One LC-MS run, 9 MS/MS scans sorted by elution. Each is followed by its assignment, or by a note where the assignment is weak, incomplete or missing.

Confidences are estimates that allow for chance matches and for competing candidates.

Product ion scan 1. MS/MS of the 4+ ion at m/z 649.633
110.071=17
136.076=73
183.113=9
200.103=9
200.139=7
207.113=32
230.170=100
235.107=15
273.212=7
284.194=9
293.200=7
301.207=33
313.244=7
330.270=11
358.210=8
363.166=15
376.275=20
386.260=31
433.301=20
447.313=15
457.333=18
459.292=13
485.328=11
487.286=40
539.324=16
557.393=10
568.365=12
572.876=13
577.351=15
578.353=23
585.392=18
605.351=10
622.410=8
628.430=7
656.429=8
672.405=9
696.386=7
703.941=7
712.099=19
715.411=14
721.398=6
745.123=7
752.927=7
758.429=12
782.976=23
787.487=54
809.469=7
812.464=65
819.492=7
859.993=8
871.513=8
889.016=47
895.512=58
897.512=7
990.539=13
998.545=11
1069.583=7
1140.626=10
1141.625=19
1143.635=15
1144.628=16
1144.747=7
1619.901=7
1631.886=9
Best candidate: YAQVK[+229.1629]PDGTYVK[+229.1629]PLSNK[+229.1629]
How sure: firm, 99%
Modifications: a TMT 6/10/11-plex tag on K5, a TMT 6/10/11-plex tag on K12 and a TMT 6/10/11-plex tag on K17; Elemental formula: C111[13C]12H198N25[15N]3O32; Calculated mass: 2594.5041 Da; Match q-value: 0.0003
Assignments: {"imm(Y)": 136.08, "a2": 207.11, "cleaved tag": 230.17, "b2": 235.11, "b3": 363.17, "y1": 376.28, "y6^2": 572.88, "y3": 577.35, "QVK[+229.1629] internal": 585.39, "y7^2": 622.41, "AQVK[+229.1629] internal": 656.43, "y8^2": 703.94, "y13^3": 712.10, "y14^3": 745.12, "y10^2": 782.98, "y5": 787.49, "b5": 819.49, "y12^2": 889.02, "y6": 1144.75}

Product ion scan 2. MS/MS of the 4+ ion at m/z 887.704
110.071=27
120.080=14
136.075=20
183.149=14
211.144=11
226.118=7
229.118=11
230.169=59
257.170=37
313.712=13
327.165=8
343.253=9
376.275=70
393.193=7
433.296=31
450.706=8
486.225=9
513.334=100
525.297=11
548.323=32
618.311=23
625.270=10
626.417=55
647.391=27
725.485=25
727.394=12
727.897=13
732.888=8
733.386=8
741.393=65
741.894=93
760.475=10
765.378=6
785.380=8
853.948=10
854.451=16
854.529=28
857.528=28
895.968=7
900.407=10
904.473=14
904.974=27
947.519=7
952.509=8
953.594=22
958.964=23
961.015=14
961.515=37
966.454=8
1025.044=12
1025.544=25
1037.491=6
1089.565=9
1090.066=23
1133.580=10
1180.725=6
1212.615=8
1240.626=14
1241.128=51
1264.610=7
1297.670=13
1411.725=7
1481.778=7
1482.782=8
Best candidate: [+229.1629]-GTHMEN[+0.9840]AYDFYK[+229.1629]PNLASEYPLVDGK[+229.1629]
How sure: firm, 99%
Modifications: a TMT 6/10/11-plex tag on the N-terminus, deamidation on N6, a TMT 6/10/11-plex tag on K12 and a TMT 6/10/11-plex tag on K25; Elemental formula: C153[13C]12H246N33[15N]3O48S; Calculated mass: 3546.7950 Da; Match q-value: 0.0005
Assignments: {"imm(H)": 110.07, "imm(F)": 120.08, "imm(Y)": 136.08, "cleaved tag": 230.17, "y1": 376.28, "b5^2": 393.19, "y2": 433.30, "b6^2": 450.71, "b7^2": 486.23, "b3": 525.30, "y3": 548.32, "b9^2": 625.27, "y4": 647.39, "y5": 760.48, "b5": 785.38, "y6": 857.53, "b6": 900.41, "b12^2": 958.96, "b18^2": 1264.61}

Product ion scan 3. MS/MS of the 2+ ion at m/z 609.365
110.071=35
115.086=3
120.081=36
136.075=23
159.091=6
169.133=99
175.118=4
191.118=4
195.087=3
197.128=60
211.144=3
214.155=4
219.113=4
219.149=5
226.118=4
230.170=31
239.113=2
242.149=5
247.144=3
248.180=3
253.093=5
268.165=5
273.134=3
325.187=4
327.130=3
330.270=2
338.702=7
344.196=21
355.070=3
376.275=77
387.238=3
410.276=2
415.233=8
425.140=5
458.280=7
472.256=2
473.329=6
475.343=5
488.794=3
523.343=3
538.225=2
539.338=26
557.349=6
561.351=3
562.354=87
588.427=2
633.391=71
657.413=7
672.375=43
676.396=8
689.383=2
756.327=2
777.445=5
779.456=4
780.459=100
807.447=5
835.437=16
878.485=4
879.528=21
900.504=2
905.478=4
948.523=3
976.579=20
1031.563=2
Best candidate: AGIPVFAWK[+229.1629]
How sure: firm, 99%
Modifications: a TMT 6/10/11-plex tag on K9; Elemental formula: C58[13C]4H93N12[15N]O12; Calculated mass: 1216.7171 Da; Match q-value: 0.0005
Assignments: {"imm(F)": 120.08, "imm(W)": 159.09, "PV-CO internal": 169.13, "FA-CO internal": 191.12, "PV internal": 197.13, "IP internal": 211.14, "a3": 214.16, "FA internal": 219.11, "VF-CO internal": 219.15, "cleaved tag": 230.17, "b3": 242.15, "VF internal": 247.14, "GIP internal": 268.17, "PVF internal": 344.20, "y1": 376.28, "PVFA internal": 415.23, "y6^2": 488.79, "y2": 562.35, "y3": 633.39, "y4": 780.46, "y5": 879.53, "y6": 976.58}

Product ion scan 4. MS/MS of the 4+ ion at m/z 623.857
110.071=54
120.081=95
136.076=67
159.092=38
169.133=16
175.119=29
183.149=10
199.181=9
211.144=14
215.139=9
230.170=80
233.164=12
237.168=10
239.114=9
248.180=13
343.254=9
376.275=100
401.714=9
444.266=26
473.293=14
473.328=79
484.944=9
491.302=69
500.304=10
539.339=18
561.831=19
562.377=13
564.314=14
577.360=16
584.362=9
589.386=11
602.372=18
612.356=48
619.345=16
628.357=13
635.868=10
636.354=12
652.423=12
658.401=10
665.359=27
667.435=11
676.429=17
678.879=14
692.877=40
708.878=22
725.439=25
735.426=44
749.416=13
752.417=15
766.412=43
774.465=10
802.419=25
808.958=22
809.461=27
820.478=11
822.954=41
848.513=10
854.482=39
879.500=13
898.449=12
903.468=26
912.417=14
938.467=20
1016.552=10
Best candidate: FDYK[+229.1629]DK[+229.1629]EFLILMDK[+229.1629]
How sure: firm, 99%
Modifications: a TMT 6/10/11-plex tag on K4, a TMT 6/10/11-plex tag on K6 and a TMT 6/10/11-plex tag on K14; Elemental formula: C109[13C]12H189N20[15N]3O30S; Calculated mass: 2491.4005 Da; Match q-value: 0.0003
Assignments: {"imm(F)": 120.08, "imm(Y)": 136.08, "cleaved tag": 230.17, "y1": 376.28, "y2-H2O": 473.29, "y2": 491.30, "b6^2": 628.36, "DYK[+229.1629] internal": 636.35, "b7^2": 692.88, "y4": 735.43, "b8^2": 766.41, "b9^2": 822.95, "y5": 848.51, "b10^2": 879.50, "b5": 898.45}

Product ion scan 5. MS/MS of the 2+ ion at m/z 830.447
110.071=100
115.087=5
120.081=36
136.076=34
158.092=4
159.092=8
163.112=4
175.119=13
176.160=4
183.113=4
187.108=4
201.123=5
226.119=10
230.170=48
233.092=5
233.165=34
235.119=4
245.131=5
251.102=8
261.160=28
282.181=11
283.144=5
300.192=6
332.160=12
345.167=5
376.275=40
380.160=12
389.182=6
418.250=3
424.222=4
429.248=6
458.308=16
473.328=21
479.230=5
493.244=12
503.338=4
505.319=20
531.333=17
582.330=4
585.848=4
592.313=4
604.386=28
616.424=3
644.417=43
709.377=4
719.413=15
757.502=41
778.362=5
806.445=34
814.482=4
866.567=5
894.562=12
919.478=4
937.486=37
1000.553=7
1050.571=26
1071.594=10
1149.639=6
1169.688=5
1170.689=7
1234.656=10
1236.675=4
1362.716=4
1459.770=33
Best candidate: LFYSVLMSDVEK[+229.1629]
How sure: firm, 99%
Modifications: a TMT 6/10/11-plex tag on K12; Elemental formula: C74[13C]4H123N14[15N]O22S; Calculated mass: 1658.8792 Da; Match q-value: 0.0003
Assignments: {"imm(F)": 120.08, "imm(Y)": 136.08, "cleaved tag": 230.17, "a2": 233.17, "b2": 261.16, "SVL-H2O internal": 282.18, "SVL internal": 300.19, "y1": 376.28, "b3": 424.22, "b4-H2O": 493.24, "y2": 505.32, "b5-H2O": 592.31, "y3": 604.39, "y4": 719.41, "y5": 806.45, "y6-H2O": 919.48, "y6": 937.49, "y7": 1050.57, "y8": 1149.64, "y9": 1236.68}

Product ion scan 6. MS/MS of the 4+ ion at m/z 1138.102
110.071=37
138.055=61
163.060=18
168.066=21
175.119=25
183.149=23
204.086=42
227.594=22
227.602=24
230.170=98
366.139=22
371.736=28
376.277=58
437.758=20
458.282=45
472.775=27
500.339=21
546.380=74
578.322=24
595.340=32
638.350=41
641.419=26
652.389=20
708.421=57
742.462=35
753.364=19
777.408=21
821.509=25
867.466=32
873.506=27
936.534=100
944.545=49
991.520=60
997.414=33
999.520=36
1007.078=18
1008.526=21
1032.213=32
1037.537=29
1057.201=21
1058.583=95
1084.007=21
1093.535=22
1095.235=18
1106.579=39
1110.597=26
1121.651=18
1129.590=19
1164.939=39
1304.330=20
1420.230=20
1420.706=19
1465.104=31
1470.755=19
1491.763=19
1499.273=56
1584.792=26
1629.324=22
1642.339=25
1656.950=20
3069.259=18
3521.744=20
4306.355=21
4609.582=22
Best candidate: [+229.1629]-GQILTMANPIIGNGGAPDTTARDELGLN[+0.9840]K[+229.1629]YMESDGIK[+229.1629]
How sure: tentative, 40%
Alternatives: [+229.1629]-GQILTMANPIIGN[+0.9840]GGAPDTTARDELGLNK[+229.1629]YMESDGIK[+229.1629] (speculative, 35%)
Assignments for the first candidate: {"cleaved tag": 230.17, "y1": 376.28, "a3": 500.34, "y3": 546.38, "b4": 641.42, "b5": 742.46, "y19^3": 867.47, "b6": 873.51, "b7": 944.55, "y7": 1008.53, "b8": 1058.58, "y23^2": 1470.76, "y24^2": 1499.27, "y26^2": 1584.79}

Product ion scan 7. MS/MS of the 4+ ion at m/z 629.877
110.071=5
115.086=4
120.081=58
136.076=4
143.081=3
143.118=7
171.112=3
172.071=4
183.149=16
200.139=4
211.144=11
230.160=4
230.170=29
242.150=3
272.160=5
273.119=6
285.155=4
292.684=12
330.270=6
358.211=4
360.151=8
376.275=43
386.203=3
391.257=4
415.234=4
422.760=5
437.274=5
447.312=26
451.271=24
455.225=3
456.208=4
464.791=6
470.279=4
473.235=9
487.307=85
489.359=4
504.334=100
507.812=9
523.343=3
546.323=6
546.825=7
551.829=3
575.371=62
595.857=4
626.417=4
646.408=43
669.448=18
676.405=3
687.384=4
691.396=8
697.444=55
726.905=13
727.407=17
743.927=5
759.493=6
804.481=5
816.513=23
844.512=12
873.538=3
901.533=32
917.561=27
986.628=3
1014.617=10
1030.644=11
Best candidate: K[+229.1629]EPLFGISTGNIITGLAAGAK[+229.1629]
How sure: good, 90%
Alternatives: [+229.1629]-KEPLFGISTGNIITGLAAGAK[+229.1629] (speculative, 10%)
Modifications: a TMT 6/10/11-plex tag on K1 and a TMT 6/10/11-plex tag on K21; Elemental formula: C109[13C]8H196N26[15N]2O32; Calculated mass: 2515.4780 Da; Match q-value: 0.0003
Assignments for the first candidate: {"AA-CO internal": 115.09, "imm(F)": 120.08, "AA internal": 143.08, "GI-CO internal": 143.12, "GI internal": 171.11, "GN internal": 172.07, "PL-CO internal": 183.15, "PL internal": 211.14, "cleaved tag": 230.17, "GLA internal": 242.15, "ITG internal": 272.16, "TGN internal": 273.12, "GNI internal": 285.16, "b3^2": 292.68, "a1": 330.27, "PLF internal": 358.21, "STGN internal": 360.15, "y1": 376.28, "TGNI internal": 386.20, "PLFG internal": 415.23, "b5^2": 422.76, "y2": 447.31, "b6^2": 451.27, "b2-NH3": 470.28, "b2": 487.31, "y3": 504.33, "b7^2": 507.81, "y4": 575.37, "y5": 646.41, "a4": 669.45, "b11^2": 687.38, "b4": 697.44, "b12^2": 743.93, "y6": 759.49, "y7": 816.51, "b5": 844.51, "a6": 873.54, "b6": 901.53, "y8": 917.56, "a7": 986.63, "b7": 1014.62, "y9": 1030.64}

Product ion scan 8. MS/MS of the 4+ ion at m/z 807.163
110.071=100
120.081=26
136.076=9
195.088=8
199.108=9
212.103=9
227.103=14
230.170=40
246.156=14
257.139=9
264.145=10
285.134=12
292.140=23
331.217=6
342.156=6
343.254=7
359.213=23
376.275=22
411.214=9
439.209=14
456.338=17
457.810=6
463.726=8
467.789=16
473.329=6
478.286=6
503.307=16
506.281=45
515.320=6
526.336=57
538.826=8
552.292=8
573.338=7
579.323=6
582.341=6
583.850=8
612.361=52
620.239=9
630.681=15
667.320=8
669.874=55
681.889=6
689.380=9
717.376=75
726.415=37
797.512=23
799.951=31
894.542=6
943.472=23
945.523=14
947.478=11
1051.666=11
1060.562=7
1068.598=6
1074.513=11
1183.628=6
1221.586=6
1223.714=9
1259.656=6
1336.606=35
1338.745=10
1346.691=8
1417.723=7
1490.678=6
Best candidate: [+229.1629]-EFPNPEMFDPGHFLNGN[+0.9840]GNFK[+229.1629]K[+229.1629] selected as M+1
How sure: good, 90%
Modifications: a TMT 6/10/11-plex tag on the N-terminus, deamidation on N17, a TMT 6/10/11-plex tag on K21 and a TMT 6/10/11-plex tag on K22; Elemental formula: C140[13C]12H221N32[15N]3O40S; Calculated mass: 3223.6369 Da
Assignments: {"imm(H)": 110.07, "imm(F)": 120.08, "GH internal": 195.09, "PE-CO internal": 199.11, "PN internal": 212.10, "PE internal": 227.10, "cleaved tag": 230.17, "HF-CO internal": 257.14, "HF internal": 285.13, "PGH internal": 292.14, "a1": 331.22, "GHF internal": 342.16, "b1": 359.21, "y1": 376.28, "PGHF internal": 439.21, "a2": 478.29, "b2": 506.28, "y5^2": 526.34, "PGHFL internal": 552.29, "y6^2": 583.85, "y7^2": 612.36, "PEMFD internal": 620.24, "a4": 689.38, "b4": 717.38, "b6": 943.47, "y5": 1051.67, "b7": 1074.51, "b8": 1221.59, "y7": 1223.71, "b9": 1336.61, "b11": 1490.68}

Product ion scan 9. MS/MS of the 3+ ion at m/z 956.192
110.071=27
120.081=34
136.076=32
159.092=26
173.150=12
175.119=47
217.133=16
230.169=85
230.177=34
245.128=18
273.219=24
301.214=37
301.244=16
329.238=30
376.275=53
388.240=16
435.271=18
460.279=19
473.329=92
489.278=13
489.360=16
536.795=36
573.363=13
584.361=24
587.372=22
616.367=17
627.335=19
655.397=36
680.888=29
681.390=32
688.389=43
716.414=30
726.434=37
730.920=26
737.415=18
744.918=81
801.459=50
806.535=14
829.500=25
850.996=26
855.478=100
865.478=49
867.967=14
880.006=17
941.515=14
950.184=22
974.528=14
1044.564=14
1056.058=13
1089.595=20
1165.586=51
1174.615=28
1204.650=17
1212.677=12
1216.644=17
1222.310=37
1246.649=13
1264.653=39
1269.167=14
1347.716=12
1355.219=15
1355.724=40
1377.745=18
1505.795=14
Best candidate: [+229.1629]-VMLDK[+229.1629]WEQIVGQDSTLEIFR selected as M+1
How sure: firm, 99%
Modifications: a TMT 6/10/11-plex tag on the N-terminus and a TMT 6/10/11-plex tag on K5; Elemental formula: C124[13C]8H211N29[15N]2O37S; Calculated mass: 2864.5512 Da; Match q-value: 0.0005
Assignments: {"imm(F)": 120.08, "imm(W)": 159.09, "y1": 175.12, "cleaved tag": 230.17, "a1": 301.24, "b1": 329.24, "y3": 435.27, "b2": 460.28, "b3": 573.36, "b6^2": 616.37, "b7^2": 680.89, "b7^2 isotope": 681.39, "b4": 688.39, "b8^2": 744.92, "b9^2": 801.46, "b10^2": 851.00, "y7": 865.48, "p-NH3^3": 950.18, "b14^2": 1044.56, "y16^2": 1089.60, "y10": 1165.59, "y11-H2O": 1246.65, "y11": 1264.65, "y19^2": 1269.17, "y12": 1377.75, "y13": 1505.80}

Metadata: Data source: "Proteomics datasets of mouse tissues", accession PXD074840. The sample originates from Mus musculus. Tissue-resolved proteome and N-glycoproteome atlas of adult male and female C57BL/6N mice across many tissues. Each tissue was analysed as a TMT 11-plex set of five males and five females plus a pooled reference. Sample conditions: strain: C57BL/6N; sex: male and female mixed in TMT set. Proteins were digested with trypsin. Data were collected with HCD fragmentation on Orbitrap Exploris 240.